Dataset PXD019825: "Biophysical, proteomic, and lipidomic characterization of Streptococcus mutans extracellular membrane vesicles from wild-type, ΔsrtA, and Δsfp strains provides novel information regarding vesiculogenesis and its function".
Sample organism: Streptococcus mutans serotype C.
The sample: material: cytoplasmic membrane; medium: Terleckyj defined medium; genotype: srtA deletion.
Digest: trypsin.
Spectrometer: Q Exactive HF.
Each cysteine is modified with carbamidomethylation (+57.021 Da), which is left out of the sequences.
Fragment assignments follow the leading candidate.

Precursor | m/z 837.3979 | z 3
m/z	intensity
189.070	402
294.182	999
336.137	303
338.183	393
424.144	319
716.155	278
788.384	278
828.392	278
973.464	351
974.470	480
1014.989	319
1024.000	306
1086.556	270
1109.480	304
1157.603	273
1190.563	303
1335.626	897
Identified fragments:
b2	189.07
y2	294.18
b3	336.14
y6	788.38
y8	973.46
y18-NH3++	1014.99
y9	1086.56
y10	1157.60
Candidate: MGFEVEASHHEVAIGQHEIDFK
Est. probability: 0.90
Modified residues: none
Molecular formula: C111H164N30O35S
Calculated mass: 2509.1696 Da
Precursor mass error: +0.9 ppm
Explained intensity: 47%
Measured neutral mass: 2509.172 Da
Order not fixed by the main ion series: M1-G2, E4-V12, G15-Q16, H17-D20, F21-K22